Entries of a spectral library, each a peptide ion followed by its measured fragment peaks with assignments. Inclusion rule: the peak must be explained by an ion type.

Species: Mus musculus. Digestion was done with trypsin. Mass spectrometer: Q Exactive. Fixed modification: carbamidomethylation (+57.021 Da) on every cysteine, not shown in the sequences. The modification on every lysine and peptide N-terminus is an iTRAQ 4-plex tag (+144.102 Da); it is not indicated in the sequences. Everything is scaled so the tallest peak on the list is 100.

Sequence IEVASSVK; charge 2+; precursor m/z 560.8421
145.108;100 <tag ion>
230.199;14 <a1>
258.193;21 <b1>
291.215;85 <y1>
387.236;41 <b2>
390.284;25 <y2>
458.309;9 <a3>
477.316;29 <y3>
486.305;35 <b3>
557.343;18 <b4>
564.348;44 <y4>
635.385;56 <y5>
734.454;30 <y6>
845.488;12 <y7-H2O>
863.500;43 <y7>
Conf.: secure

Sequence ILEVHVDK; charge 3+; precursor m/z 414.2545
110.071;100 <imm H>
145.108;26 <tag ion>
209.140;12 <int VH-CO>
230.198;7 <a1>
237.135;11 <int VH>
243.134;4 <int LE>
258.193;17 <b1>
291.215;98 <y1>
321.688;17 <y4^2>
368.728;3 <b5^2>
371.227;3 <y5^2>
371.278;12 <b2>
388.231;2 <y2-H2O>
406.242;45 <y2>
472.326;9 <a3>
500.320;72 <b3>
505.311;39 <y3>
571.394;5 <a4>
599.390;21 <b4>
642.370;6 <y4>
Conf.: secure

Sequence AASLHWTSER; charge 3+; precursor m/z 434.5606
110.071;100 <imm H>
145.108;25 <tag ion>
158.092;10 <y1-NH3>
159.092;51 <imm W>
175.119;44 <y1>
188.151;7 <a1>
216.146;15 <b1>
287.183;10 <b2>
346.221;9 <a3>
356.205;46 <b3-H2O>
374.216;43 <b3>
391.193;9 <y3>
459.305;14 <a4>
469.290;29 <b4-H2O>
487.301;16 <b4>
492.241;32 <y4>
678.321;32 <y5>
Conf.: secure

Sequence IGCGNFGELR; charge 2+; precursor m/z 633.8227
120.081;8 <imm F>
145.109;53 <tag ion>
158.092;11 <y1-NH3>
175.119;49 <y1>
230.198;10 <a1>
258.193;11 <b1>
271.176;10 <y2-NH3>
288.203;48 <y2>
447.251;6 <a3>
474.268;6 <y4>
475.245;6 <b3>
621.336;8 <y5>
646.310;18 <b5>
735.379;5 <y6>
765.385;6 <a6>
792.400;17 <y7>
793.385;9 <b6>
850.400;11 <b7>
951.451;6 <a8>
952.433;14 <y8>
979.442;13 <b8>
992.423;6 <y9-NH3>
1009.452;100 <y9>
Conf.: secure